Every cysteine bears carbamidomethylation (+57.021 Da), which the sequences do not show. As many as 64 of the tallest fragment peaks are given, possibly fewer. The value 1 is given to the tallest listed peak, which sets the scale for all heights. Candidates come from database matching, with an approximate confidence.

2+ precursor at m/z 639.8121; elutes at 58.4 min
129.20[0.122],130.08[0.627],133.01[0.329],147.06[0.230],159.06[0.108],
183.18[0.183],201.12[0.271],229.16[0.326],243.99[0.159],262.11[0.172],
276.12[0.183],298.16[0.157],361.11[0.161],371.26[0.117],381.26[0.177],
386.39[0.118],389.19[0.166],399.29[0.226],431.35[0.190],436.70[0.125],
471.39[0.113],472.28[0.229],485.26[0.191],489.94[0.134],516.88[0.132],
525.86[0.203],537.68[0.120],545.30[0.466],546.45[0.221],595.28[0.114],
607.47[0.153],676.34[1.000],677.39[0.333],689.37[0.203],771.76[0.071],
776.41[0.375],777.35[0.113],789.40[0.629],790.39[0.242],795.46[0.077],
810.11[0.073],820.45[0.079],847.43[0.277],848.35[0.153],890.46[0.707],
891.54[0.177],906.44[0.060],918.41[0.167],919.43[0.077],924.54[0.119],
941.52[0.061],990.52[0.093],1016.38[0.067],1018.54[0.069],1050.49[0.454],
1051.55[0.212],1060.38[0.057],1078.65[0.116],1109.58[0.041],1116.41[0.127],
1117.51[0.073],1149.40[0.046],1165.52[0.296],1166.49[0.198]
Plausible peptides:
#1 ISSTNNGDTELK, confident
Molecular formula: C51H87N15O23
Calculated mass: 1277.6099 Da
Mass error: -0.2 ppm
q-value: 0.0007
From protein: Pannexin 1 (panx1a, Q7ZUN0)
Protein's organism: Danio rerio
Observed mass: 1277.610 Da
Fragment ions:
147.06	y1
776.41	y7
890.46	y8
1078.65	y10
1165.52	y11
201.12	b2
789.40	b8
129.20	y1-18
130.08	y1-17
472.28	y4-18
1060.38	y10-18
183.18	b2-18
485.26	b5-18
371.26	b4-18 or y3-18
389.19	b4 or y3
777.35	y7 isotope
790.39	b8 isotope
891.54	y8 isotope
1166.49	y11 isotope

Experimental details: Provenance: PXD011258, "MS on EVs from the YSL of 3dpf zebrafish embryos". Sampled organism(s): Danio rerio. Recorded for this sample: material: extracellular vesicles. Proteolysis was carried out with trypsin. The instrument was LTQ Orbitrap, and the fragmentation method was HCD. Fragments were measured at unit resolution, so match them within 0.5 m/z.